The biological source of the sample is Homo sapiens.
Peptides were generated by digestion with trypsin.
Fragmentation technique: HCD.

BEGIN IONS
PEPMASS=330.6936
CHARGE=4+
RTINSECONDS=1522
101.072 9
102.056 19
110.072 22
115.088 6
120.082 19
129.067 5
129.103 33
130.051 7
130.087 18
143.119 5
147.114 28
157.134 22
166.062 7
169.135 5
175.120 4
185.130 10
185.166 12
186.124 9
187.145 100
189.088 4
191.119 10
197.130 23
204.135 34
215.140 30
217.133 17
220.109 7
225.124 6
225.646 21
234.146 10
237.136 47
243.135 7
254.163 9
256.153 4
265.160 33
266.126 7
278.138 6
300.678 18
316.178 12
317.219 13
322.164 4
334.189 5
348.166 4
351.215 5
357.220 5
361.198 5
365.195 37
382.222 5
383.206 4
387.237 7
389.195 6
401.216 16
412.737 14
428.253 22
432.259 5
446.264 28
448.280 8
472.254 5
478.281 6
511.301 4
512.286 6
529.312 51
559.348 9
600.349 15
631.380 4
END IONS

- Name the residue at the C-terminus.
  K = lysine.

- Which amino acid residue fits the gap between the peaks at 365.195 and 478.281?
  A residue mass of 113.084, that of leucine or isoleucine (L/I), matches the observed gap of 113.086.

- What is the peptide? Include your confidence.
  VHQIELAPREK [high, 99%]

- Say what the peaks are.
  529.312	y4
237.136	b2
365.195	b3
265.160	y4 2+
129.103	y1-H2O
147.114	y1
110.072	H immonium
102.056	E immonium
300.678	y5 2+
130.087	y1-NH3
600.349	y5
412.737	y7-H2O 2+
101.072	Q immonium
478.281	b4
512.286	y4-NH3
432.259	y3
357.220	y6 2+
511.301	y4-H2O
383.206	int PRE
348.166	b3-NH3
256.153	y4-H2O 2+